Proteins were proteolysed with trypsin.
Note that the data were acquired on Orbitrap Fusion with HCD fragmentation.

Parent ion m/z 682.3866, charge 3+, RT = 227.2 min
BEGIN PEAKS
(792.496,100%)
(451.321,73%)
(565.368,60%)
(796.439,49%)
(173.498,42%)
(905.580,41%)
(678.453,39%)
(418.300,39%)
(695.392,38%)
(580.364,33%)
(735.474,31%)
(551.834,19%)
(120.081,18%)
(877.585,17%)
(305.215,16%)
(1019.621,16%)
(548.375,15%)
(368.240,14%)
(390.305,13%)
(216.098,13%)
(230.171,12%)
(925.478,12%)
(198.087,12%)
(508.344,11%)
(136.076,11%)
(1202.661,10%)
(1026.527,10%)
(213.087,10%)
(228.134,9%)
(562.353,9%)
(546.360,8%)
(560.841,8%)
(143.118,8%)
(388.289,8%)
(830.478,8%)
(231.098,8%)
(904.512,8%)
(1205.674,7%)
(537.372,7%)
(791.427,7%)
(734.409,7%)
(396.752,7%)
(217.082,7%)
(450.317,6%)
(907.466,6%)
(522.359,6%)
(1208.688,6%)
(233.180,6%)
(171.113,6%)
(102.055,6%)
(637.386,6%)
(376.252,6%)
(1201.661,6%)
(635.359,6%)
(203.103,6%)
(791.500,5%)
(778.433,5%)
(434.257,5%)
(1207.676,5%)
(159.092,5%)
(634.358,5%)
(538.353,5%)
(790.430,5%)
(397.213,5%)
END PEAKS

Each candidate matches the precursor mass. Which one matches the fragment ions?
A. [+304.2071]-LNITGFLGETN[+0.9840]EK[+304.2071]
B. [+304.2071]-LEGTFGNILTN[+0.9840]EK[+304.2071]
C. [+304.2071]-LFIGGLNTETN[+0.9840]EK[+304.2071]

C: [+304.2071]-LFIGGLNTETN[+0.9840]EK[+304.2071]. The matched b and y ions number 6 for A, 5 for B and 13 for C.

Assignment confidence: very high, 99%
Labelled peaks: 102.055 (immonium E), 120.081 (immonium F), 143.118 (int. IG-CO), 171.113 (int. IG), 198.087 (int. NT-H2O), 203.103 (int. TE-CO), 213.087 (int. TE-H2O), 216.098 (int. NT), 217.082 (int. TN[+0.9840]), 228.134 (int. LN), 231.098 (int. TE), 305.215 (tag ion), 390.305 (a1), 418.300 (b1), 451.321 (y1), 537.372 (a2), 562.353 (y2-H2O), 565.368 (b2), 580.364 (y2), 678.453 (b3), 695.392 (y3), 735.474 (b4), 778.433 (y4-H2O), 792.496 (b5), 796.439 (y4), 877.585 (a6), 905.580 (b6), 907.466 (y5-H2O), 925.478 (y5), 1019.621 (b7), 1026.527 (y6)